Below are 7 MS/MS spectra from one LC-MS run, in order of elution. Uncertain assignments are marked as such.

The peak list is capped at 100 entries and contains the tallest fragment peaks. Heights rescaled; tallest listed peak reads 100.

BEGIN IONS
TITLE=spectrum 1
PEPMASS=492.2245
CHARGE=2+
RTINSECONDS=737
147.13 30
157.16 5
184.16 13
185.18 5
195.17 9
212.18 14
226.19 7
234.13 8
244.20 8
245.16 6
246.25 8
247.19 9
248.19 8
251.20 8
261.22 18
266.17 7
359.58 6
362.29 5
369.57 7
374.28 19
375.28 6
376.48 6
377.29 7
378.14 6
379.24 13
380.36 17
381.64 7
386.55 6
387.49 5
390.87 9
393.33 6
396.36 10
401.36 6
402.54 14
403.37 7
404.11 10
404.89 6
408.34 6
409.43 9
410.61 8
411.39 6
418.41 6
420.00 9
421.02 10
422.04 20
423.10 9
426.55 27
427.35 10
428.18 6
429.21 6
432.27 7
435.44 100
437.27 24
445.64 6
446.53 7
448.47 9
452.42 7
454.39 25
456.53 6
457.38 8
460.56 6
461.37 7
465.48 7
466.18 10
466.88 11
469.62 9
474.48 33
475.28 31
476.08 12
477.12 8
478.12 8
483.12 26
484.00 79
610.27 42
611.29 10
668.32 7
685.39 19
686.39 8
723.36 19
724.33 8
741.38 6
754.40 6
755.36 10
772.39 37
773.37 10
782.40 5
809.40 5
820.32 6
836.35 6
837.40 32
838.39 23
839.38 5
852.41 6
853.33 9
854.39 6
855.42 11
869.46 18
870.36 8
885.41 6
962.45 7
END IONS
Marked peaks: no ion series assigned
Candidates, best first: not identified

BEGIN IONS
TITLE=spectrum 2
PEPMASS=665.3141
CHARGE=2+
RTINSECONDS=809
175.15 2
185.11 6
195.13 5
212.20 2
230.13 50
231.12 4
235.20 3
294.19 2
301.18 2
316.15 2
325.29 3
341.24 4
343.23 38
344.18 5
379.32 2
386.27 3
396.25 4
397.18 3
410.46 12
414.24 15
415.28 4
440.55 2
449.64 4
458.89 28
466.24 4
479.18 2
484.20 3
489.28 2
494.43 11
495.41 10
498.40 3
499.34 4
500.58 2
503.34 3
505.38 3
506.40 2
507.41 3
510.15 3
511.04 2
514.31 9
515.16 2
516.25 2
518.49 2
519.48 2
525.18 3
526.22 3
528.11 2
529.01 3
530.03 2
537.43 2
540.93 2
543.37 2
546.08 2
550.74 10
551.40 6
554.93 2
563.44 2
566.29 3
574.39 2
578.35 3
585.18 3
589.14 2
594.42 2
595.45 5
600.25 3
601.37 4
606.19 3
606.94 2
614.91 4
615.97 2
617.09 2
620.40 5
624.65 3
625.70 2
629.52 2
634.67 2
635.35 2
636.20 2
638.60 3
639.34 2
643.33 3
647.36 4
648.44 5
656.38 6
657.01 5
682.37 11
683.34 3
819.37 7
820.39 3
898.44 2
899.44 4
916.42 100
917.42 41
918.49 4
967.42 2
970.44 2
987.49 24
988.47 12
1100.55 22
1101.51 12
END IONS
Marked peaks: 175.15 = y1, 466.24 = y3, 682.37 = y5, 819.37 = y6, 410.46 = y6^2, 916.42 = y7, 458.89 = y7^2, 987.49 = y8, 494.43 = y8^2, 1100.55 = y9, 550.74 = y9^2, 230.13 = b2, 343.23 = b3, 414.24 = b4, 648.44 = b6, 898.44 = y7-H2O, 899.44 = y7-NH3, 970.44 = y8-NH3, 325.29 = b3-H2O, 396.25 = b4-H2O, 386.27 = a4, 620.40 = a6, 415.28 = b4 13C, 683.34 = y5 13C, 820.39 = y6 13C, 917.42 = y7 13C, 988.47 = y8 13C, 1101.51 = y9 13C
Candidates, best first:
1. TQLAPHSEQM(+31.99)R [90%]

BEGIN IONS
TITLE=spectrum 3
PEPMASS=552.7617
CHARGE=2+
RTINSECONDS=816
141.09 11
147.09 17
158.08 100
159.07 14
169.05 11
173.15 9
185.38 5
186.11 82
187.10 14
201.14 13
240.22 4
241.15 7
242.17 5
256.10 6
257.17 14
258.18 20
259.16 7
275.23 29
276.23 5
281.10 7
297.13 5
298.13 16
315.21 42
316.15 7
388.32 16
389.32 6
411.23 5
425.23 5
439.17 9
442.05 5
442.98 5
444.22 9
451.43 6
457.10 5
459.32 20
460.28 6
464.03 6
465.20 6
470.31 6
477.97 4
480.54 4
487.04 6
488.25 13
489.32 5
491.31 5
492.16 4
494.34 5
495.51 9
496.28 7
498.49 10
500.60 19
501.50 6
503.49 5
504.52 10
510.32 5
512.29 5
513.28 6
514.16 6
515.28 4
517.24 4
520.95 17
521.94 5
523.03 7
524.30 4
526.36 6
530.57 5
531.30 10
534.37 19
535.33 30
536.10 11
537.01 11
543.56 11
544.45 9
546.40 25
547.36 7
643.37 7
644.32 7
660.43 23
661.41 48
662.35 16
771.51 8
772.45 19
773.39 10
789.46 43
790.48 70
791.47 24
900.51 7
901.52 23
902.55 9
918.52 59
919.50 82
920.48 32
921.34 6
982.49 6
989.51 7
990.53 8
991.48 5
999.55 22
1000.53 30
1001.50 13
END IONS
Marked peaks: 147.09 = y1, 275.23 = y2, 388.32 = y3, 459.32 = y4, 546.40 = y5, 661.41 = y6, 790.48 = y7, 919.50 = y8, 990.53 = y9, 186.11 = b2, 315.21 = b3, 444.22 = b4, 257.17 = y2-H2O, 258.18 = y2-NH3, 643.37 = y6-H2O, 772.45 = y7-H2O, 901.52 = y8-H2O, 169.05 = b2-NH3, 297.13 = b3-H2O, 298.13 = b3-NH3, 158.08 = a2, 531.30 = a5, 389.32 = y3 13C, 547.36 = y5 13C, 662.35 = y6 13C, 791.47 = y7 13C, 902.55 = y8-H2O 13C, 920.48 = y8 13C, 991.48 = y9 13C
Candidates, best first:
1. NAEEN(+0.98)SAIQK [95%]

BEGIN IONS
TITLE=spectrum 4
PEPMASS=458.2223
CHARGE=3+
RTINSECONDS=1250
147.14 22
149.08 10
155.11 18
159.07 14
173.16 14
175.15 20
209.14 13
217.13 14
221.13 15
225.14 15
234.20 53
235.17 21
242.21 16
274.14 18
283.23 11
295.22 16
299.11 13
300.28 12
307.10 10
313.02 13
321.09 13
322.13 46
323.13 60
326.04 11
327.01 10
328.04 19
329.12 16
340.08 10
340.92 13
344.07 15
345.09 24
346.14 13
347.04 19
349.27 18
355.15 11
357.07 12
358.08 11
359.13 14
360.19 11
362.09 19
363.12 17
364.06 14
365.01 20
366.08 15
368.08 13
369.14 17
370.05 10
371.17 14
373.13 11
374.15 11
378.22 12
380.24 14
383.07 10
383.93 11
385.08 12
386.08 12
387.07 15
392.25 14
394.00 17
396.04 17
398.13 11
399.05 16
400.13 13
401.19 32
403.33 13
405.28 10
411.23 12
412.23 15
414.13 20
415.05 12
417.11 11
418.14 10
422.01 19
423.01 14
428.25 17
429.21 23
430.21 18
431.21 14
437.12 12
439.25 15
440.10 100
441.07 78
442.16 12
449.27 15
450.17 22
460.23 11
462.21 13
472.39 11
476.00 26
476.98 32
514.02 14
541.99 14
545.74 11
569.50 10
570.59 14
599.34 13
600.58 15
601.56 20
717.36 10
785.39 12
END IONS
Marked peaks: 147.14 = y1, 234.20 = y2, 349.27 = y3, 462.21 = y4, 599.34 = y5, 785.39 = y7, 472.39 = y9^2, 155.11 = b2, 283.23 = b3, 412.23 = b4-H2O
Candidates, best first:
1. GPQM(+15.99)SASVHLDSK [98%]

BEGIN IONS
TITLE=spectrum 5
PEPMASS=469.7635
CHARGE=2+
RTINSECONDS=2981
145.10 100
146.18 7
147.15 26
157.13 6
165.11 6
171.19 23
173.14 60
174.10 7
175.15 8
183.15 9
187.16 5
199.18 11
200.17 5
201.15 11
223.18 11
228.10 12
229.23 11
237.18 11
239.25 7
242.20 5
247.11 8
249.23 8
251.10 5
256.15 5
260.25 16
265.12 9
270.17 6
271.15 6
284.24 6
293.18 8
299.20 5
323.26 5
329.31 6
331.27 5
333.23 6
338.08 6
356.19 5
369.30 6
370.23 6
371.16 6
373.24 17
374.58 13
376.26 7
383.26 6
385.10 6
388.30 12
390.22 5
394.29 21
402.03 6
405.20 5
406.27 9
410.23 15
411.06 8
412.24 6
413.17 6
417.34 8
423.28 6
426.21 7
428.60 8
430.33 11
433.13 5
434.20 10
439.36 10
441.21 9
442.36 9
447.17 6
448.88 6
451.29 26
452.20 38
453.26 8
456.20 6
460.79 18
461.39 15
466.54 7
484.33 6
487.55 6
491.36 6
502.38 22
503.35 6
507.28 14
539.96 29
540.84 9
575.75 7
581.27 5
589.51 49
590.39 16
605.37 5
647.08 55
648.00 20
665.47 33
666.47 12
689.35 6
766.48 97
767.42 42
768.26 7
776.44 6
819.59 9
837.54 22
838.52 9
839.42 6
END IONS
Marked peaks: 147.15 = y1, 260.25 = y2, 373.24 = y3, 502.38 = y4, 665.47 = y5, 766.48 = y6, 837.54 = y7, 173.14 = b2, 242.20 = y2-H2O, 484.33 = y4-H2O, 256.15 = b3-H2O, 145.10 = a2, 460.79 = precursor-H2O^2, 503.35 = y4 13C, 666.47 = y5 13C, 767.42 = y6 13C, 838.52 = y7 13C
Candidates, best first:
1. TATYELLK [99%]

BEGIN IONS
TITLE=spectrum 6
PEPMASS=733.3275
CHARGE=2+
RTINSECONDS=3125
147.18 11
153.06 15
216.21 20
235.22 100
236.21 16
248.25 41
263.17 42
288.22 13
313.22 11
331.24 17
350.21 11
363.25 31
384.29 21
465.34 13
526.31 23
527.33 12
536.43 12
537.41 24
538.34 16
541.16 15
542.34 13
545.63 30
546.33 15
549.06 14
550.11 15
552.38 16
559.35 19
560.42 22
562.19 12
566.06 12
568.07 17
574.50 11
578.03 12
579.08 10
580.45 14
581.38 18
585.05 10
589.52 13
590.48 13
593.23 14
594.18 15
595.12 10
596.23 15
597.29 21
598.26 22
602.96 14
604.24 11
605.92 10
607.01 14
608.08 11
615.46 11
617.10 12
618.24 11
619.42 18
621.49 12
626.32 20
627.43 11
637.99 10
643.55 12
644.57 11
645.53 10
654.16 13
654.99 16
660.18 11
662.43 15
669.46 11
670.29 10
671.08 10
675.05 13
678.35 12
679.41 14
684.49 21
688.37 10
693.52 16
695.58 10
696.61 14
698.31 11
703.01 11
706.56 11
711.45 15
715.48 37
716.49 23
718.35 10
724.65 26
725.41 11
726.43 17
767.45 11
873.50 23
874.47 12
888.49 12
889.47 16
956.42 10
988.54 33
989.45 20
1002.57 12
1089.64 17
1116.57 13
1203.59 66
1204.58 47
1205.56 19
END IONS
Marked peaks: 147.18 = y1, 248.25 = y2, 363.25 = y3, 526.31 = y4, 597.29 = y5, 726.43 = y6, 873.50 = y7, 988.54 = y8, 1116.57 = y9, 1203.59 = y10, 263.17 = b2, 350.21 = b3, 593.23 = b5, 235.22 = a2, 724.65 = precursor-H2O^2, 874.47 = y7 13C, 989.45 = y8 13C, 1204.58 = y10 13C
Candidates, best first:
1. VYSQDFEAYN(+0.98)TK [99%]

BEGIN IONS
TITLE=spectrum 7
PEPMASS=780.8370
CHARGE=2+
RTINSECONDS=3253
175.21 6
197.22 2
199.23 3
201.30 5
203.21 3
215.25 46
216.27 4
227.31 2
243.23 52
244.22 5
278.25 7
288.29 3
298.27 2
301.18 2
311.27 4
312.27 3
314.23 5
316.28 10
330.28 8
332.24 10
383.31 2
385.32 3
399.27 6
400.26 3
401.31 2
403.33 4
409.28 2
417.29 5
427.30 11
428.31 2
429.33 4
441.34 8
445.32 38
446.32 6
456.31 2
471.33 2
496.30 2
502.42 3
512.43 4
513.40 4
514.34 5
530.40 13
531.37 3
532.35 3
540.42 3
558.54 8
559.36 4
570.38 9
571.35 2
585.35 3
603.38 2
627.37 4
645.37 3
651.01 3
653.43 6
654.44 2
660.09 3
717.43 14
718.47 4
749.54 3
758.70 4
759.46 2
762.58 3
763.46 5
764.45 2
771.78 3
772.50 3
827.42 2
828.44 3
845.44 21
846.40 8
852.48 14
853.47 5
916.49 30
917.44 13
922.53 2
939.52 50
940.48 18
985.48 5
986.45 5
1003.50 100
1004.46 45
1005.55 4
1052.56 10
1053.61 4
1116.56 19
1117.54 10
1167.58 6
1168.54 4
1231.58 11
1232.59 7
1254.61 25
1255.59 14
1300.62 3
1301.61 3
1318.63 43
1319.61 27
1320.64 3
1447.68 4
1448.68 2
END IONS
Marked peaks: 175.21 = y1, 278.25 = y2, 441.34 = y3, 570.38 = y4, 717.43 = y5, 845.44 = y6, 916.49 = y7, 1003.50 = y8, 1116.56 = y9, 1231.58 = y10, 1318.63 = y11, 1447.68 = y12, 243.23 = b2, 330.28 = b3, 445.32 = b4, 645.37 = b6, 828.44 = y6-NH3, 985.48 = y8-H2O, 986.45 = y8-NH3, 1300.62 = y11-H2O, 427.30 = b4-H2O, 540.42 = b5-H2O, 627.37 = b6-H2O, 215.25 = a2, 417.29 = a4, 530.40 = a5, 558.54 = b5 or y9^2, 446.32 = b4 13C, 571.35 = y4 13C, 718.47 = y5 13C, 846.40 = y6 13C, 917.44 = y7 13C, 1004.46 = y8 13C, 1117.54 = y9 13C, 1232.59 = y10 13C, 1319.61 = y11 13C, 1448.68 = y12 13C
Candidates, best first:
1. LESDISAQM[+15.9949]EYCR [90%]

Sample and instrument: Plasma-derived extracellular vesicles from P. vivax-infected liver-chimeric FRG huHep mice were profiled by proteomics. Mice were uninfected, infected by mosquito bite or intravenous sporozoites, and some were treated with MMV048, tafenoquine or DMSO to enrich latent hypnozoites. The aim is to find parasite proteins in EVs as hypnozoite biomarkers. Sample conditions: material: plasma extracellular vesicles. The proteins underwent trypsin digestion. The peptide ions were fragmented by HCD; the mass spectrometer was Orbitrap Fusion Lumos. The fragment scans are low resolution (about ±0.5 m/z).